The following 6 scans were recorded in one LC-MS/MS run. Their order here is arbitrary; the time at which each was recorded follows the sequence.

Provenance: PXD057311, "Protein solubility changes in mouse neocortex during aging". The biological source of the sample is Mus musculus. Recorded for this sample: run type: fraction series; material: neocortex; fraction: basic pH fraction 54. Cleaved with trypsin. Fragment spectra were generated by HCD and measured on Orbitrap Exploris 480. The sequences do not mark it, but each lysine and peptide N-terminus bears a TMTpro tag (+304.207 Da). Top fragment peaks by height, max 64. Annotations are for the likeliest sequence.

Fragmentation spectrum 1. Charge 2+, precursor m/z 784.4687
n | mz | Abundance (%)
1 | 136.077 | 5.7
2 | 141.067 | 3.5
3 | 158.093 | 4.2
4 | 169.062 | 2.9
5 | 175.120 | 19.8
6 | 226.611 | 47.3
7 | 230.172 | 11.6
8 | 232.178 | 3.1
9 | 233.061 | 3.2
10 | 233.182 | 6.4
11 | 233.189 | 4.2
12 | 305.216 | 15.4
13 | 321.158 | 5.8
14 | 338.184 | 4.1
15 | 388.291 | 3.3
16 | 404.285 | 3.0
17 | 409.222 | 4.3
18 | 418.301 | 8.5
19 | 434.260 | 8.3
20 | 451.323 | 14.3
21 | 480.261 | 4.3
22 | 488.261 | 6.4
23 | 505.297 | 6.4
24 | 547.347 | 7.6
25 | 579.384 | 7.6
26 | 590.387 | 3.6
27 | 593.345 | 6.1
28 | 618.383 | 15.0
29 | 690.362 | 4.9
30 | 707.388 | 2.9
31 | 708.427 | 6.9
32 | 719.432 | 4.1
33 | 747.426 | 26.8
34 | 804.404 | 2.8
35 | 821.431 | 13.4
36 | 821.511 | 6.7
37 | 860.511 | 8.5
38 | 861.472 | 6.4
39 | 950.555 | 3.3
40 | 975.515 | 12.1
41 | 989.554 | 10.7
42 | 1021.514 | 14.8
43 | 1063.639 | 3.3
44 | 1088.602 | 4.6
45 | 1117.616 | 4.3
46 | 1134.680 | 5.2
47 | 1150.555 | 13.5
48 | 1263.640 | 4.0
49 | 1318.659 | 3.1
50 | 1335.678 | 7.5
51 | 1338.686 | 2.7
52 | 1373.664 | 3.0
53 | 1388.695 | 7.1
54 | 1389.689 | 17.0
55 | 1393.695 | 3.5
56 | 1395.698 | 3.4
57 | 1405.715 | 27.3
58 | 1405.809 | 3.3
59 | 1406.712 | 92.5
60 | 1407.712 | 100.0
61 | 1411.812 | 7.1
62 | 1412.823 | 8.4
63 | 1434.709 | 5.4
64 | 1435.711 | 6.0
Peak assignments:
mz,ion
451.323,y1
579.384,y2
708.427,y3
821.511,y4
950.555,y5
1063.639,y6
1134.680,y7
434.260,b1
505.297,b2
618.383,b3
747.426,b4
860.511,b5
989.554,b6
1117.616,b7
590.387,a3
719.432,a4
305.216,cleaved tag
Peptide matches:
1. EALELEQK (99%)
Apparently also in the isolation window: LEAENNLAAYR/2 at m/z 784.43, with y1 175.120, y2 338.184, y3 409.222, y4 480.261, b2 547.347, y5 593.345, y6 707.388, y7 821.431, b5 861.472, b6 975.515, y9 1021.514, b7 1088.602, y10 1150.555
RT (min): 75.4

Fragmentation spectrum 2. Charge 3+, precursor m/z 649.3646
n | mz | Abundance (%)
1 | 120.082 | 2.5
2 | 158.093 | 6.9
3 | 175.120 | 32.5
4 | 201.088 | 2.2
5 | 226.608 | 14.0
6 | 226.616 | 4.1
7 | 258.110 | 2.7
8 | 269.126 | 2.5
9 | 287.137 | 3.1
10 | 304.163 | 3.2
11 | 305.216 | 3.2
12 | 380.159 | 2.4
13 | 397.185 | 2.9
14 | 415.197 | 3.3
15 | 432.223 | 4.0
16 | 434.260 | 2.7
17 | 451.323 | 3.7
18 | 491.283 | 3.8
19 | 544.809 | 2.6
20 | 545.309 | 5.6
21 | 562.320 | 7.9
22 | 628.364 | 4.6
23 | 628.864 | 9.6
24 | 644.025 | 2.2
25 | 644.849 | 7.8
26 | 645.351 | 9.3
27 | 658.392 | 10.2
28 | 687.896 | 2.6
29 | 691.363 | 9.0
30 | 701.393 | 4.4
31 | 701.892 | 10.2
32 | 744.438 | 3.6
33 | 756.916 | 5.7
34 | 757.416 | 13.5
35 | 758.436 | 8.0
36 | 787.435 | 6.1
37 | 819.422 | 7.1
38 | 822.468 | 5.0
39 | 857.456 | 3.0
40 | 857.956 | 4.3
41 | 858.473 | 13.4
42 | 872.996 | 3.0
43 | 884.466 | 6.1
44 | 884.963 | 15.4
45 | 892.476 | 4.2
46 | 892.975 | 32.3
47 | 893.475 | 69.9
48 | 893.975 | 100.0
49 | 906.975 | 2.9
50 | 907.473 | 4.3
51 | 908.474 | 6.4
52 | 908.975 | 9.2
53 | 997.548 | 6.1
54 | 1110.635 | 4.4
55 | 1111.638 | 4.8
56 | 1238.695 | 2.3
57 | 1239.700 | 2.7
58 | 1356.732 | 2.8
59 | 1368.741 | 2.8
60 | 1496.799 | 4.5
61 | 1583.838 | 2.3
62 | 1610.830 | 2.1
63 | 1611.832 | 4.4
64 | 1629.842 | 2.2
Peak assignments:
mz,ion
175.120,y1
304.163,y2
432.223,y3
545.309,y4
658.392,y5
787.435,y6
858.473,y7
628.364,y10^2
756.916,y13^2
434.260,b1
491.283,b2
562.320,b3
691.363,b4
819.422,b5
544.809,b7^2
644.849,b9^2
701.393,b10^2
158.093,y1-NH3
287.137,y2-NH3
415.197,y3-NH3
997.548,y8-NH3
1110.635,y9-NH3
1238.695,y10-NH3
258.110,internal-GAE
305.216,cleaved tag
645.351,b9^2+i
1111.638,y9-NH3+i
1239.700,y10-NH3+i
Peptide matches:
1. EGAEQLRAELLQER (99%)
RT (min): 84.8

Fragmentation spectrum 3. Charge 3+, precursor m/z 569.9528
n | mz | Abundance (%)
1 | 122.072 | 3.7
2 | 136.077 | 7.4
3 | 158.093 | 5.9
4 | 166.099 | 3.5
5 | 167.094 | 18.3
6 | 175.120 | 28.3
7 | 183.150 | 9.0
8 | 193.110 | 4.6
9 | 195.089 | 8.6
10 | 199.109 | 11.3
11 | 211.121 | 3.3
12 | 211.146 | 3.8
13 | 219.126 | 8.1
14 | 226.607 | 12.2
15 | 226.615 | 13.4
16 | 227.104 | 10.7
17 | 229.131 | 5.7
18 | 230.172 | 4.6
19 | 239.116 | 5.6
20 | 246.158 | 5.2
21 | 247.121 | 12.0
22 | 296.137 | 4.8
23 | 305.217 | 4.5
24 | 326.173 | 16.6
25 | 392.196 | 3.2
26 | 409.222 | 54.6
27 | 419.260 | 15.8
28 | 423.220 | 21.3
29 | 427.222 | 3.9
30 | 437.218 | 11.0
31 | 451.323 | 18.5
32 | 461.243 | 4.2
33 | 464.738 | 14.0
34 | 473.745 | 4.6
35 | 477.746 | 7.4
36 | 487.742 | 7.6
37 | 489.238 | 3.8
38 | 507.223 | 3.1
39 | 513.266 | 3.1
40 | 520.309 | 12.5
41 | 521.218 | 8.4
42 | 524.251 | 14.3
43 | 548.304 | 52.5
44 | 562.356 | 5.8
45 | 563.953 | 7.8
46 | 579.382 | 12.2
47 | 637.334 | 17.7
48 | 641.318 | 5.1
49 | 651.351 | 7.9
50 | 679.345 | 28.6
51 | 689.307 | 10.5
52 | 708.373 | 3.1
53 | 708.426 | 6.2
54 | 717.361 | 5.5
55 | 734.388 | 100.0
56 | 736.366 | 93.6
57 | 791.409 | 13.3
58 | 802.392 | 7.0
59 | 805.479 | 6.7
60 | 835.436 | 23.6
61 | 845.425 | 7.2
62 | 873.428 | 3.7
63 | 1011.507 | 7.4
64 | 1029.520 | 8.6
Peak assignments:
mz,ion
175.120,y1
246.158,y2
409.222,y3
524.251,y4
637.334,y5
734.388,y6
835.436,y7
1029.520,y9
419.260,b1
548.304,b2
679.345,b3
736.366,b4
873.428,b5
437.218,b5^2
487.742,b6^2
158.093,y1-NH3
229.131,y2-NH3
392.196,y3-NH3
507.223,y4-NH3
717.361,y6-NH3
477.746,y8-H2O^2
1011.507,y9-H2O
641.318,b9-H2O^2
520.309,a2
651.351,a3
708.373,a4
563.953,parent-H2O^3
167.094,internal-GH-CO
183.150,internal-PL-CO
195.089,internal-GH
199.109,internal-TP
211.121,internal-HT-CO
211.146,internal-PL
239.116,internal-HT
296.137,internal-GHT
326.173,internal-PLD
427.222,internal-TPLD
489.238,internal-PLDY
136.077,imm(Y)
305.217,cleaved tag
Peptide matches:
1. NEMGHTPLDYAR (90%)
RT (min): 53.1

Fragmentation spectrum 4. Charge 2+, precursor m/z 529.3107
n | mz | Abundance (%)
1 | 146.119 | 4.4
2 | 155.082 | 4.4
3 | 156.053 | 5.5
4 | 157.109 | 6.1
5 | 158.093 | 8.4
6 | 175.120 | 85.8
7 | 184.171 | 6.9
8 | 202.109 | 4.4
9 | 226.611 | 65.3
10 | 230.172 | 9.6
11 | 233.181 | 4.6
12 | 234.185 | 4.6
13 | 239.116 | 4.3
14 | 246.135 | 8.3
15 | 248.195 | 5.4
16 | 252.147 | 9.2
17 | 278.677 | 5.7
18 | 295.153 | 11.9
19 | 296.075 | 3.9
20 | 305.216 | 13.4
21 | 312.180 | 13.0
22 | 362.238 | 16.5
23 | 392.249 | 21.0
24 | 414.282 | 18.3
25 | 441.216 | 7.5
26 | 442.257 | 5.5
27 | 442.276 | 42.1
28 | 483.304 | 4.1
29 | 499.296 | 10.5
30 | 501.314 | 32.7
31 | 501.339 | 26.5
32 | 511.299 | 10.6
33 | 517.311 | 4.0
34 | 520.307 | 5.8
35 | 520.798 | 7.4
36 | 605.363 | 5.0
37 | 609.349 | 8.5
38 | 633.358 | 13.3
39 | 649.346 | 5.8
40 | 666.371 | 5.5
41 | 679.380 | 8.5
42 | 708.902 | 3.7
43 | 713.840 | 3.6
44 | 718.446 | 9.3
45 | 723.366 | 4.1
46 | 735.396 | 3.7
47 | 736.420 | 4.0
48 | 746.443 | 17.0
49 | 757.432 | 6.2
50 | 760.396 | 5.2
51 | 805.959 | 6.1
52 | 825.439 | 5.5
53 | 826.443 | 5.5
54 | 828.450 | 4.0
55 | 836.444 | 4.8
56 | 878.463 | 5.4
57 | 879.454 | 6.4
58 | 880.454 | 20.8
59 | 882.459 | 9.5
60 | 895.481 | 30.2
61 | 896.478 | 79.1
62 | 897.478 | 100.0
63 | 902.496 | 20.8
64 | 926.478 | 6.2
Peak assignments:
mz,ion
175.120,y1
312.180,y2
609.349,y5
666.371,y6
392.249,b1
633.358,b4
746.443,b5
442.257,b6^2
157.109,y1-H2O
158.093,y1-NH3
295.153,y2-NH3
649.346,y6-NH3
605.363,a4
718.446,a5
520.307,parent-H2O^2
520.798,parent-NH3^2
305.216,cleaved tag
Peptide matches:
1. SGPSLHR (95%)
RT (min): 12.1

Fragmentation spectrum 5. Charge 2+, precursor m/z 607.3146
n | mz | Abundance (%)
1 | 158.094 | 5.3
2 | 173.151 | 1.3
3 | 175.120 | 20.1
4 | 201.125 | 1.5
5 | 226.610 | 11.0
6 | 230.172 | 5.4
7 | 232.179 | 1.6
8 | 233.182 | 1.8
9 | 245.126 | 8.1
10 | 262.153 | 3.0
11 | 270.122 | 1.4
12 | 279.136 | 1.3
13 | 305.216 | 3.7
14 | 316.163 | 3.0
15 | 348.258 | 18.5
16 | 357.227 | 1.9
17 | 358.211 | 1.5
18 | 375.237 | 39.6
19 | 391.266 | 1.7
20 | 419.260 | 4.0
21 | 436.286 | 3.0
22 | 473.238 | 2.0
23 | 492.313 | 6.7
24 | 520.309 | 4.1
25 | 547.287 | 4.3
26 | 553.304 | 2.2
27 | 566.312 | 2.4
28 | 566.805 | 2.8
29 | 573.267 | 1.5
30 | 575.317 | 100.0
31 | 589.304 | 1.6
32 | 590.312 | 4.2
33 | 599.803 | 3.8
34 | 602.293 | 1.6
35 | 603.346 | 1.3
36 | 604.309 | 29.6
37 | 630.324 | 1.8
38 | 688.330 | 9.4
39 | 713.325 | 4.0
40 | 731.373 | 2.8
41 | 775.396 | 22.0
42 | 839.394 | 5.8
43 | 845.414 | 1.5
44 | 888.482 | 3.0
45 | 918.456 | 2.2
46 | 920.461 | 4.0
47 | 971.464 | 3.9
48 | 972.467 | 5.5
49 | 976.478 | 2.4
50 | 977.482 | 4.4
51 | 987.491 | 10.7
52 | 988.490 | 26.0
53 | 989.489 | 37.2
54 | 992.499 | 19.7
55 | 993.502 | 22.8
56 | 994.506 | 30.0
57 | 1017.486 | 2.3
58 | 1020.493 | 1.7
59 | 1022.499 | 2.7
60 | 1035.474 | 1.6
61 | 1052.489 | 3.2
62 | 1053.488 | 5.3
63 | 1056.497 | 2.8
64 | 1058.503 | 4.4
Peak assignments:
mz,ion
175.120,y1
262.153,y2
375.237,y3
547.287,y5
419.260,b1
520.309,b2
839.394,b5
158.094,y1-NH3
245.126,y2-NH3
357.227,y3-H2O
358.211,y3-NH3
473.238,y4-NH3
630.324,y6-CH4SO
731.373,y7-CH4SO
603.346,b3-CH4SO
775.396,b5-CH4SO
888.482,b6-CH4SO
391.266,a1
492.313,a2
575.317,parent-CH4SO^2
305.216,cleaved tag
Peptide matches:
1. NTM(ox)GDLSR (99%)
RT (min): 14.7

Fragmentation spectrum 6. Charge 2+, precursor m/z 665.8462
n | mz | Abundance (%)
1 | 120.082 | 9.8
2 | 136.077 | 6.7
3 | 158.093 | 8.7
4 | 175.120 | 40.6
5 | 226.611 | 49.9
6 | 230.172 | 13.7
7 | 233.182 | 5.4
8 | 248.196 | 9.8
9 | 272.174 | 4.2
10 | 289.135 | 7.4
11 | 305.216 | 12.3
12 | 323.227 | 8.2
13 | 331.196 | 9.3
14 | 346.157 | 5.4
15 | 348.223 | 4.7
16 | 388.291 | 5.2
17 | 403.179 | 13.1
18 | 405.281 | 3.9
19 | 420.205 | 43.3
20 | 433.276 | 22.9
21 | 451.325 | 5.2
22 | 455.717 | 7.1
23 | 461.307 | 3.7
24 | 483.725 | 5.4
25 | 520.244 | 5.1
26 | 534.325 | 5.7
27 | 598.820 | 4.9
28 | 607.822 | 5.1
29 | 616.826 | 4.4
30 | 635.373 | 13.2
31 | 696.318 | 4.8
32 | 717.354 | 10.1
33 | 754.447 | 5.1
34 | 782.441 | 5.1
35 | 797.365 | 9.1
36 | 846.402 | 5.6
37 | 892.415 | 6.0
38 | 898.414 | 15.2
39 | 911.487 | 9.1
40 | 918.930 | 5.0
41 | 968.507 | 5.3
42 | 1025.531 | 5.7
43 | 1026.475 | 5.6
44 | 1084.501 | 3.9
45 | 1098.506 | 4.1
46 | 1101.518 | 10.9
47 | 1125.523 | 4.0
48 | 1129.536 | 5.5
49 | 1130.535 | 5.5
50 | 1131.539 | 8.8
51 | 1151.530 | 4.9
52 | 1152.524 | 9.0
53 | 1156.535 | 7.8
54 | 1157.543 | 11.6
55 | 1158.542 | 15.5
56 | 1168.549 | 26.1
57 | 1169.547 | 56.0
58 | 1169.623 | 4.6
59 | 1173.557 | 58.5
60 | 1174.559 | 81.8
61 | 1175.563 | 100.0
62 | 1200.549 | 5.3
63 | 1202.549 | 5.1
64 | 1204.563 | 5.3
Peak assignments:
mz,ion
175.120,y1
420.205,y4
696.318,y6
797.365,y7
898.414,y8
433.276,b1
534.325,b2
635.373,b3
782.441,b4
911.487,b5
968.507,b6
1025.531,b7
158.093,y1-NH3
289.135,y2-NH3
346.157,y3-NH3
403.179,y4-NH3
405.281,a1
754.447,a4
120.082,imm(F)
305.216,cleaved tag
Peptide matches:
1. QTTFEGGMR (99%)
RT (min): 40.0